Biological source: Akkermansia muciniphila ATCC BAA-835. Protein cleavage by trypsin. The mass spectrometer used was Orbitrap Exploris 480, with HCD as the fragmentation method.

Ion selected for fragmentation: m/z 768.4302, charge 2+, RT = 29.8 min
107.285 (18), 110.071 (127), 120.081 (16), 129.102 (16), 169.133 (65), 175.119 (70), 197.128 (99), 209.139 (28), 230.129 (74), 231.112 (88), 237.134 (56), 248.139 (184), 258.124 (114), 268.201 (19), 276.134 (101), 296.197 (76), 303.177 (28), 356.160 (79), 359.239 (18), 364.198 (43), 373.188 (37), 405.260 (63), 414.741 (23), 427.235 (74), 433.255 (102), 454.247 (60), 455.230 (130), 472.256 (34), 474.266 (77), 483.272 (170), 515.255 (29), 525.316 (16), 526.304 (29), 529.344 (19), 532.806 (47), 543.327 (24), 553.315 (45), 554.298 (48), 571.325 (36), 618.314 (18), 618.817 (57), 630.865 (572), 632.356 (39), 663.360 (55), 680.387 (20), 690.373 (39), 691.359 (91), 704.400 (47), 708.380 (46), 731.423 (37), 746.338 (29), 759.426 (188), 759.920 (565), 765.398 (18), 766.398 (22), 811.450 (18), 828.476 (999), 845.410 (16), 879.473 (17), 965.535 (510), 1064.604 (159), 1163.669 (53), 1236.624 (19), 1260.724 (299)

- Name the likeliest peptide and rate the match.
  - QFPVVHPVCAVALR [very high]

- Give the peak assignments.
  y8 at 828.476, y12++ at 630.865, precursor-NH3++ at 759.920, y9 at 965.535, y12 at 1260.724, precursor-H2O++ at 759.426, a2 at 248.139, y9++ at 483.272, y10 at 1064.604, b4-NH3 at 455.230, Imm-H at 110.071, b2-H2O at 258.124, int. PVVH at 433.255, b2 at 276.134, int. PV at 197.128, b6-NH3 at 691.359, b3-NH3 at 356.160, int. PVV at 296.197, y1 at 175.119, int. PV-CO at 169.133, b4-H2O at 454.247, int. VH at 237.134, y11 at 1163.669, b5-NH3 at 554.298, y10++ at 532.806, y13++ at 704.400, b6 at 708.380, b5-H2O at 553.315, b6-H2O at 690.373, y6 at 632.356, y7 at 731.423, b3 at 373.188, b5 at 571.325, b4 at 472.256, int. VH-CO at 209.139, a5 at 543.327, y8++ at 414.741, a6 at 680.387, y5 at 529.344, y8-NH3 at 811.450, y3 at 359.239, Imm-F at 120.081

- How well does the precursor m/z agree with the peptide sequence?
  The calculated m/z equals 768.4294; accordingly, the error equals +1.0 ppm.

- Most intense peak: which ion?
  The ion y8 gives the peak at m/z 828.476; it corresponds to the last 8 residues (PVCAVALR), charge 1+.